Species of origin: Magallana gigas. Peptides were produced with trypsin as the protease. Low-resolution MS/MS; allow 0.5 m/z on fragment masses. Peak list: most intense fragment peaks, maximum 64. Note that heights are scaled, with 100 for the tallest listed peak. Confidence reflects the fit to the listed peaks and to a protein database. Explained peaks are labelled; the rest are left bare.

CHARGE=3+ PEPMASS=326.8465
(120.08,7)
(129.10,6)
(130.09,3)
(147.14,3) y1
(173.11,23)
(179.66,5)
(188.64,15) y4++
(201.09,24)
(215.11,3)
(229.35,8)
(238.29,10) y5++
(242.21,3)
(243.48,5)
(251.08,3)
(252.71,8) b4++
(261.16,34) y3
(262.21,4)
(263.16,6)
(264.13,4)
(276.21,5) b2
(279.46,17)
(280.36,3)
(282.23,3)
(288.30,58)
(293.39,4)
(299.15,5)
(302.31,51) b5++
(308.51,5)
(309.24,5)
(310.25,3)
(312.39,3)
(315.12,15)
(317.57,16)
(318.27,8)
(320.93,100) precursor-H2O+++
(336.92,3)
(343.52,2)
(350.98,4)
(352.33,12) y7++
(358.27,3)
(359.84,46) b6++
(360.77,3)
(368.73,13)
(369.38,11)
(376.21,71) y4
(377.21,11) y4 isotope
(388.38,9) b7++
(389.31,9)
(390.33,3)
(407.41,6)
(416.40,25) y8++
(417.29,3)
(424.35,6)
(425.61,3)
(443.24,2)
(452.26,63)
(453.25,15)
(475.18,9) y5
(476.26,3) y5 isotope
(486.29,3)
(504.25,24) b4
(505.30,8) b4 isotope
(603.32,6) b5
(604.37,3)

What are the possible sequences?
1. FKVEVDGGK, secure, 99%

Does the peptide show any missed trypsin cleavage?
Count: 1. Location: after K2.

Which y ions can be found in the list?
y1, y3, y4, y5, y7 and y8.